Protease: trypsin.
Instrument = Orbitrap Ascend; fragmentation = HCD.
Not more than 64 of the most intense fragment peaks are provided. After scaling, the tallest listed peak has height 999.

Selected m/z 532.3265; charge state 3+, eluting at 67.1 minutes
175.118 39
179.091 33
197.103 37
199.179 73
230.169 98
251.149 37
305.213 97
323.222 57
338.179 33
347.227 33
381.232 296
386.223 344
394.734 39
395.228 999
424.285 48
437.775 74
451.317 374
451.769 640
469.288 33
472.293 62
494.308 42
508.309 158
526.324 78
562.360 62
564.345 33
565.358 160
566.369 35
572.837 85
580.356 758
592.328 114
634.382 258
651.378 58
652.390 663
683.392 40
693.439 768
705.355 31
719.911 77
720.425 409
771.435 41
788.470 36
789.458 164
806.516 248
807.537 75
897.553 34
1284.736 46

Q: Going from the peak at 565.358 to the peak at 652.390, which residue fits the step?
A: Gap of 87.032 observed, consistent with residue mass 87.032 for serine (S).

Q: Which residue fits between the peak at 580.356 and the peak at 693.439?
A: The difference is 113.083, which corresponds to leucine or isoleucine (L/I), residue mass 113.084.

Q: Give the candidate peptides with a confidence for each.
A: (+304.21)-FLSHLIEK(+304.21)
Confidence: firm
Not ruled out: none found

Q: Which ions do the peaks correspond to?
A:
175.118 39 unknown
179.091 33 unknown
197.103 37 unknown
199.179 73 unknown
230.169 98 unknown
251.149 37 int. HL
305.213 97 intact tag
323.222 57 unknown
338.179 33 int. LSH
347.227 33 y(3)++
381.232 296 unknown
386.223 344 b(4)-H2O++
394.734 39 unknown
395.228 999 b(4)++
424.285 48 a(1)
437.775 74 unknown
451.317 374 y(1)
451.769 640 b(5)++
469.288 33 unknown
472.293 62 y(5)++
494.308 42 unknown
508.309 158 b(6)++
526.324 78 p-H2O+++
562.360 62 unknown
564.345 33 unknown
565.358 160 b(2)
566.369 35 unknown
572.837 85 b(7)++
580.356 758 y(2)
592.328 114 unknown
634.382 258 b(3)-H2O
651.378 58 unknown
652.390 663 b(3)
683.392 40 unknown
693.439 768 y(3)
705.355 31 unknown
719.911 77 unknown
720.425 409 unknown
771.435 41 b(4)-H2O
788.470 36 unknown
789.458 164 b(4)
806.516 248 y(4)
807.537 75 unknown
897.553 34 unknown
1284.736 46 unknown

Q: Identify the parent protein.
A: Activating signal cointegrator 1 complex subunit 3 (ASCC3, Q8N3C0, Homo sapiens), residues 1783 to 1790.